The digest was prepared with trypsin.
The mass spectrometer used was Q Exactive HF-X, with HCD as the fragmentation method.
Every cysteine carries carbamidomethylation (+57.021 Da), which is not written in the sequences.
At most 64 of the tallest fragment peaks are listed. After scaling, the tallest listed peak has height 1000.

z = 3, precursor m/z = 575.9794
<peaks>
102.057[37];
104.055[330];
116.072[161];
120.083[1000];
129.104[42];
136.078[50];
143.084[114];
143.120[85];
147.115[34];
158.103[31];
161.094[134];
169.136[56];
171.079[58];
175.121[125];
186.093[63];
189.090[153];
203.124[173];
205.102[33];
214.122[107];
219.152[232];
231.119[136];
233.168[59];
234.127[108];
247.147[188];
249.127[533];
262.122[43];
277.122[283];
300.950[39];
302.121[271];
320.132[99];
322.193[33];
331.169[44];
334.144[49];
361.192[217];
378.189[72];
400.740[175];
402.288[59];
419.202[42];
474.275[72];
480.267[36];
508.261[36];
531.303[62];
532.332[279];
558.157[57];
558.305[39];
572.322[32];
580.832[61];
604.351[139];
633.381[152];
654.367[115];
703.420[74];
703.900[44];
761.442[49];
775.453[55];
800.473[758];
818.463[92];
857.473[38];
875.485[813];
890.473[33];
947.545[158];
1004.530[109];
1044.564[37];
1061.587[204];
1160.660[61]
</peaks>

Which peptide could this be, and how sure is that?
STMVFVNFPVSDVKR
Confidence: secure

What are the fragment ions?
120.083 immonium F; 800.473 y7; 104.055 immonium M; 302.121 b3-H2O; 219.152 int(VF-CO); 361.192 int(FVN); 1061.587 y9; 247.147 int(VF); 400.740 y7++; 203.124 int(MV-CO); 947.545 y8; 189.090 b2; 604.351 y5; 231.119 int(MV); 161.094 a2; 175.121 y1; 654.367 y11++; 234.127 int(NF-CO); 214.122 int(VN); 320.132 b3; 703.420 y6; 474.275 y8++; 378.189 int(MVF); 531.303 y9++; 580.832 y10++; 1160.660 y10; 402.288 y3; 171.079 b2-H2O; 703.900 y12++; 262.122 int(NF); 419.202 b4; 1044.564 y9-NH3; 508.261 int(FVNF); 572.322 y10-NH3++

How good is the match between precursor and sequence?
We calculate m/z 575.9713, so the error is +14.1 ppm.

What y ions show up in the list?
y1, y3, y5, y6, y7, y8, y9, y10, y11 and y12.

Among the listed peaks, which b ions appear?
b2, b3 and b4.

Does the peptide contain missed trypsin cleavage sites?
The enzyme failed to cut after K14, giving a count of 1.